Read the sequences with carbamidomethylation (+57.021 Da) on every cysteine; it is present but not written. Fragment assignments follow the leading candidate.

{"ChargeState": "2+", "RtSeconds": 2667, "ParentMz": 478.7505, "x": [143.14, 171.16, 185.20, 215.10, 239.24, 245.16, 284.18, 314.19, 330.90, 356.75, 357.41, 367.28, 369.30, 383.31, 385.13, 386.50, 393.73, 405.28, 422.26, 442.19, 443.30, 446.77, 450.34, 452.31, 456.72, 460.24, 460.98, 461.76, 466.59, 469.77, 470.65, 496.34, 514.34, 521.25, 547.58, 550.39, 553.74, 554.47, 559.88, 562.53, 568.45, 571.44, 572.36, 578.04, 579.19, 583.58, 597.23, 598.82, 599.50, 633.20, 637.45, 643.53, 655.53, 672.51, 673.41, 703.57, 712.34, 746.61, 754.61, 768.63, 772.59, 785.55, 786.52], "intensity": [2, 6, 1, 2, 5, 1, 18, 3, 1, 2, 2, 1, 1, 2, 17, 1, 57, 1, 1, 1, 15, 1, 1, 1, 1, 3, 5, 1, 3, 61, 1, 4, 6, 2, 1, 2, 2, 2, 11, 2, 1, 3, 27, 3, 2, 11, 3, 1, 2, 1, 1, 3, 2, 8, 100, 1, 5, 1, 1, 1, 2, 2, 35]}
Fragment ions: y5 (673.41), parent-H2O++ (469.77), y6++ (393.73), y6 (786.52), y4 (572.36), b3 (284.18), y3 (443.30), b2 (171.16), b5 (514.34), b5-H2O (496.34), y2 (314.19), b6 (643.53), a2 (143.14)
Interpretation: GLITEEER[+10.0083] [high]
Modifications: a heavy SILAC label on R8; Chemical formula: C33[13C]6H67N7[15N]4O16; Error: +1.5 ppm; Matched intensity: 72%; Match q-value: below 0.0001; Precursor neutral mass: 955.486 Da

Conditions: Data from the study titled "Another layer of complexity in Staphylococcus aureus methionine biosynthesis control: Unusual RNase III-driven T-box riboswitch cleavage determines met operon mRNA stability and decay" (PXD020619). The sample material stems from Staphylococcus aureus subsp. aureus str. Newman. Cleaved with trypsin. Fragmented by CID. MS2 resolution: low (0.5 m/z tolerance).